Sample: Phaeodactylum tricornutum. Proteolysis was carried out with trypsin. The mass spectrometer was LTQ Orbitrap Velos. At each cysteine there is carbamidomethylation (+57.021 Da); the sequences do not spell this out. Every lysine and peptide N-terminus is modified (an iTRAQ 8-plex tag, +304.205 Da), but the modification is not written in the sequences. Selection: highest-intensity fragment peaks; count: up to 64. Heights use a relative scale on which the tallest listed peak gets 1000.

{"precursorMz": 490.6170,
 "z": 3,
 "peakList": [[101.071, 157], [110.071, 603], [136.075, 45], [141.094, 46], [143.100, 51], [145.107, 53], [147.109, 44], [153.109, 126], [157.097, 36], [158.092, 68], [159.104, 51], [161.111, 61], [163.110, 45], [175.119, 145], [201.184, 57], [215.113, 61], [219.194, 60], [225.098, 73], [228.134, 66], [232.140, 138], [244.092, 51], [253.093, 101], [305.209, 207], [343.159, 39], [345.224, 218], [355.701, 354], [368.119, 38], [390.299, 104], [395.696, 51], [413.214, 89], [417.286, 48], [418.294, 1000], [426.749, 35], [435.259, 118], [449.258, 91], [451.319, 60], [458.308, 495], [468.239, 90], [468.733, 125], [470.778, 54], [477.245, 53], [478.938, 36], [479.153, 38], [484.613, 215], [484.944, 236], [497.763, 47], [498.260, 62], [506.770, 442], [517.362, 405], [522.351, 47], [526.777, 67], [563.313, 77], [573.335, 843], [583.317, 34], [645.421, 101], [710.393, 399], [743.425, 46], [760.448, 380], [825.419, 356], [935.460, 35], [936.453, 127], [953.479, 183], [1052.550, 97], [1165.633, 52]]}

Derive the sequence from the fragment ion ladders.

Charge 3+ and m/z 490.6170 put the neutral mass of the precursor at 1468.829 Da.

Stepping through the y ions from the C-terminus, beginning from water plus a proton (19.018):
y1 175.119: +156.101 = R
y2 232.140: +57.021 = G
y3 345.224: +113.084 = L/I
y4 458.308: +113.084 = L/I
y5 573.335: +115.027 = D
y6 710.393: +137.058 = H
y7 825.419: +115.026 = D
y8 953.479: +128.060 = Q
y9 1052.550: +99.071 = V
Step from the last y ion to MH+: 417.29 = L/I with the terminal +304.21

b ions, from the N-terminus, starting at a proton (1.007):
b1 418.294: +417.287 = L/I with the terminal +304.21
b2 517.362: +99.068 = V
b3 645.421: +128.059 = Q
b4 760.448: +115.027 = D

IVQDHDLLGR is the matched peptide, and its calculated mass is 1468.830 Da. Caveat: nothing in these steps tells L from I.

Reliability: near certain, 99%
Identified fragments:
mz,ion
175.119,y(1) +R
232.140,y(2) +G
345.224,y(3) +L
458.308,y(4) +L
573.335,y(5) +D
710.393,y(6) +H
355.701,y(6)++
825.419,y(7) +D
413.214,y(7)++
953.479,y(8) +Q
477.245,y(8)++
1052.550,y(9) +V
526.777,y(9)++
418.294,b(1) +I
517.362,b(2) +V
645.421,b(3) +Q
760.448,b(4) +D
449.258,b(5)++ +H
506.770,b(6)++ +D
563.313,b(7)++ +L
158.092,y(1)-NH3
215.113,y(2)-NH3
935.460,y(8)-H2O
936.453,y(8)-NH3
468.239,y(8)-H2O++
468.733,y(8)-NH3++
743.425,b(4)-NH3
497.763,b(6)-H2O++
498.260,b(6)-NH3++
390.299,a(1)
484.613,precursor-H2O+++
484.944,precursor-NH3+++
225.098,internal DH-CO
228.134,internal VQ
244.092,internal QD
253.093,internal DH
343.159,internal VQD
368.119,internal DHD
101.071,immonium Q
110.071,immonium H